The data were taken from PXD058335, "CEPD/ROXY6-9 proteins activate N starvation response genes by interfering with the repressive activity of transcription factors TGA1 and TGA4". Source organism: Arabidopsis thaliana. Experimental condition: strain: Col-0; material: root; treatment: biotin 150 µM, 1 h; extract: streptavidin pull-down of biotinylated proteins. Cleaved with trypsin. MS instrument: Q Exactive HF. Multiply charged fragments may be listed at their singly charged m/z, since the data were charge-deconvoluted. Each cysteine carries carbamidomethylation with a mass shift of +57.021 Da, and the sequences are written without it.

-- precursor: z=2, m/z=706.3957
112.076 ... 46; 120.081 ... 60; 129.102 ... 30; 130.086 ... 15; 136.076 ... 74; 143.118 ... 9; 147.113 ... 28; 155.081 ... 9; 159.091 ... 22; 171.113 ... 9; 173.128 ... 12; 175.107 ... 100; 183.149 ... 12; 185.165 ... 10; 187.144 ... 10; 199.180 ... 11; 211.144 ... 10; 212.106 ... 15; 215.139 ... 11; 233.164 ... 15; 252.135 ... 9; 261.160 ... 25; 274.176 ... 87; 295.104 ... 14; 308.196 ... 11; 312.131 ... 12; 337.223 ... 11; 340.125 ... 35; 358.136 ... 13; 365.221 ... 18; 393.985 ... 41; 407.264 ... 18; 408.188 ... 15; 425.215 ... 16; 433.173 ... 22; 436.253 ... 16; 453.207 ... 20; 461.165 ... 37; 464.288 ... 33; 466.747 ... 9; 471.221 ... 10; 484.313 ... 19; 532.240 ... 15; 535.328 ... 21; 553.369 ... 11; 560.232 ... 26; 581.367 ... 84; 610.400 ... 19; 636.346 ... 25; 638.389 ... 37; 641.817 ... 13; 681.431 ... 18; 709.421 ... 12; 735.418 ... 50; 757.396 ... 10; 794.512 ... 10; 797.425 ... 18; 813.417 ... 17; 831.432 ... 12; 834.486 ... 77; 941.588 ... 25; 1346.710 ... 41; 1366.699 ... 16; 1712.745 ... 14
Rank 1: (fo)-GNGTIFLAGPPLVK (0.80); alternatively GNGT(fo)IFLAGPPLVK (0.10)
Observed mass: 1410.777 Da
Assigned peaks for the leading candidate:
m/z 120.081: F immonium
m/z 129.102: y(1)-H2O
m/z 130.086: y(1)-NH3
m/z 147.113: y(1)
m/z 340.125: b(4)-H2O
m/z 358.136: b(4)
m/z 453.207: b(5)-H2O
m/z 471.221: b(5)
m/z 553.369: y(5)
m/z 610.400: y(6)
m/z 681.431: y(7)
m/z 794.512: y(8)
m/z 941.588: y(9)